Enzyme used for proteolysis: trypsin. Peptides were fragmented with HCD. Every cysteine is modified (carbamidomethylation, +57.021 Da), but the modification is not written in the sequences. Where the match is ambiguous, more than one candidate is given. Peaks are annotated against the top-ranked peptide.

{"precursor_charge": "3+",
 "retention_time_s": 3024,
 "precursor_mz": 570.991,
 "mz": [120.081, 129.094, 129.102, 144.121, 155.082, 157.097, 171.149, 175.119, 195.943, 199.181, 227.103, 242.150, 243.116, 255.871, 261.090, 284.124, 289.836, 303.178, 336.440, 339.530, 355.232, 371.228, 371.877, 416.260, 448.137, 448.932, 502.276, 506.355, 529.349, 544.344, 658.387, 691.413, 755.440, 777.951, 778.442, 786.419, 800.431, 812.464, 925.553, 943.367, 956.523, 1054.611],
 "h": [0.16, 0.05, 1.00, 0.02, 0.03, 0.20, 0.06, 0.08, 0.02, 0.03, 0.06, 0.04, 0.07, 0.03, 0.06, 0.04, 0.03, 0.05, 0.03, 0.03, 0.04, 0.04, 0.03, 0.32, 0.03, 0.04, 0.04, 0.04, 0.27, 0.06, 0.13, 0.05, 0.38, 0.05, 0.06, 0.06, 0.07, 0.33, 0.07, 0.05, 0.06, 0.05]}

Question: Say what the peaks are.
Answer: a2 129.10; int. GP 155.08; b2 157.10; y1 175.12; int. PE 227.10; int. LQ 242.15; int. ME 261.09; int. GPE 284.12; y2 303.18; int. LQL 355.23; int. EKL 371.23; y3 416.26; y4 529.35; y5 658.39; y6 755.44; b7 786.42; y7 812.46; y8 925.55; b9 956.52

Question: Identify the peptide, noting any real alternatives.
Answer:
1. GVMEKLQLGPEILQR | 0.99

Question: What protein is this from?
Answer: Alpha-methylacyl-CoA racemase (AMACR, Q9UHK6), residues 83 to 97.

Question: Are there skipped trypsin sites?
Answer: The number of missed sites is 1: after K5.